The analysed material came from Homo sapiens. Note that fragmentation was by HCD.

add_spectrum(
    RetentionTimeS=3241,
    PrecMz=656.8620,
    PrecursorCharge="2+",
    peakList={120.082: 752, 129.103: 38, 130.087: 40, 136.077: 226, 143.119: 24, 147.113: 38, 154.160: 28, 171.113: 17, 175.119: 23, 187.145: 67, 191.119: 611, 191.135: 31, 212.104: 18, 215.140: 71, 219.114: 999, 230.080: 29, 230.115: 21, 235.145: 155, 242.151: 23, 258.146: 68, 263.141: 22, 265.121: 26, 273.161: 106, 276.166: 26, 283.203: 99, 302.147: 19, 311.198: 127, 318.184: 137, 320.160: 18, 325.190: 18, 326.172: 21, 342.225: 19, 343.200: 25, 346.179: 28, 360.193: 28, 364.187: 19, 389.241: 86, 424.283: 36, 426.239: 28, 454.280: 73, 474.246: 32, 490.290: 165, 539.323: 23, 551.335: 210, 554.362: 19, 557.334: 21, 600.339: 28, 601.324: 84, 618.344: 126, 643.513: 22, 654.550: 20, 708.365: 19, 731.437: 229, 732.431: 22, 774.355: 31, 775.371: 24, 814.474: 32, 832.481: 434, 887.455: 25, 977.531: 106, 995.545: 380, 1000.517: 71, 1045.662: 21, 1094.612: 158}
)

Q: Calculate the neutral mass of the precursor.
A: First m/z − 1.00728, then × 2: 1311.709 Da.

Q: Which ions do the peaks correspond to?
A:
219.114 b2
120.082 imm. F
191.119 a2
832.481 y7
995.545 y8
731.437 y6
136.077 imm. Y
490.290 y4
1094.612 y9
235.145 int(VY-CO)
318.184 b3
618.344 y5
977.531 y8-H2O
389.241 y3
601.324 y5-NH3
215.140 int(TL)
258.146 y2-H2O
187.145 int(TL-CO)
130.087 y1-NH3
129.103 y1-H2O
147.113 y1
814.474 y7-H2O
600.339 y5-H2O
346.179 int(VYT-H2O)
265.121 int(YT)
343.200 int(TLQ)
143.119 int(AV-CO)
242.151 int(LQ)
263.141 int(VY)
230.115 int(QT)
364.187 int(VYT)
212.104 int(QT-H2O)
325.190 int(TLQ-H2O)
171.113 int(AV)

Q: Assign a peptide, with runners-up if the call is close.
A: FAVYTLQTLEK
Est. probability: 0.99

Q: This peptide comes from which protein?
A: Leucine-rich repeat-containing protein 36 (LRRC36, Q1X8D7), residues 119 to 129.

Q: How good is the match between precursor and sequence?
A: The m/z should be 656.8610 in theory, so the error is +1.5 ppm.

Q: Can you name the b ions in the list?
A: b2 and b3.